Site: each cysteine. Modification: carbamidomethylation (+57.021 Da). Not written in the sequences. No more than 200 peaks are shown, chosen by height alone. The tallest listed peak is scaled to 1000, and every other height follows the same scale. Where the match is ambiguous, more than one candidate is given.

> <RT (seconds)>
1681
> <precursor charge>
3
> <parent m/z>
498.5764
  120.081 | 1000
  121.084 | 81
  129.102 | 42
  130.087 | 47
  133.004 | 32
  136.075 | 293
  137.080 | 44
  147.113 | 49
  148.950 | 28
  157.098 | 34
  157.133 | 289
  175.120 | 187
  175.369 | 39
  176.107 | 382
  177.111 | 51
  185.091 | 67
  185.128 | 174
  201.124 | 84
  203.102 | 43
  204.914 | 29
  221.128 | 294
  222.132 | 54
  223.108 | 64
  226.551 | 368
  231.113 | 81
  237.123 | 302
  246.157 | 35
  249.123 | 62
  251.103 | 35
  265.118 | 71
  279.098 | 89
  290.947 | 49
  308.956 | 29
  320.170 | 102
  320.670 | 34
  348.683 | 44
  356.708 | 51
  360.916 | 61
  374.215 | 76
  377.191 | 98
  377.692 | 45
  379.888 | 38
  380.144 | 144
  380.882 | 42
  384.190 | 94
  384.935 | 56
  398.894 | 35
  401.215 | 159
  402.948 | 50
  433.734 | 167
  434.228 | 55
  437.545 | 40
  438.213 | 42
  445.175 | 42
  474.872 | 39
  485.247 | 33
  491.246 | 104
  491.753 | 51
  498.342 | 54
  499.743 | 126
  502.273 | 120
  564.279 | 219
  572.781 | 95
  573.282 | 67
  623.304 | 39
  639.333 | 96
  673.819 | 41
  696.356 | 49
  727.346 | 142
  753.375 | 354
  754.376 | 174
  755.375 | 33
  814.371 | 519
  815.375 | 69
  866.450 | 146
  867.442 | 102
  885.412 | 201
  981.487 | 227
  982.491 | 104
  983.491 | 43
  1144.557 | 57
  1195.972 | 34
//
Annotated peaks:
* 175.120 = y1
* 246.157 = y2
* 374.215 = y3
* 502.273 = y4
* 639.333 = y5
* 320.170 = y5²⁺
* 696.356 = y6
* 348.683 = y6²⁺
* 753.375 = y7
* 377.191 = y7²⁺
* 866.450 = y8
* 433.734 = y8²⁺
* 981.487 = y9
* 491.246 = y9²⁺
* 1144.557 = y10
* 572.781 = y10²⁺
* 623.304 = y11²⁺
* 673.819 = y12²⁺
* 249.123 = b2
* 485.247 = y4-NH3
* 231.113 = b2-H2O
* 221.128 = a2
* 185.091 = int(TT-H2O)
* 203.102 = int(TT)
* 237.123 = int(TY-CO)
* 251.103 = int(YD-CO)
* 265.118 = int(TY)
* 279.098 = int(YD)
* 380.144 = int(TYD)
* 120.081 = imm F
* 136.075 = imm Y
* 121.084 = imm F 13C
* 137.080 = imm Y 13C
* 222.132 = a2 13C
* 320.670 = y5²⁺ 13C
* 377.692 = y7²⁺ 13C
* 491.753 = y9²⁺ 13C
* 573.282 = y10²⁺ 13C
* 754.376 = y7 13C
* 755.375 = y7 13C2
* 982.491 = y9 13C
* 983.491 = y9 13C2
Candidate sequences:
  FTTYDLGGHQQAR 99%
Modifications: none; Chemical formula: C65H96N20O21; Precursor mass error: +1.0 ppm; Share of listed intensity explained: 57%; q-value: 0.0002; Stretches of unproven order: none

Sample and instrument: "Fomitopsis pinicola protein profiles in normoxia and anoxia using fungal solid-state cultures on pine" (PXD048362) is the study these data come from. The material is from Fomitopsis pinicola. Protein cleavage by trypsin. The instrument used was Orbitrap Exploris 480.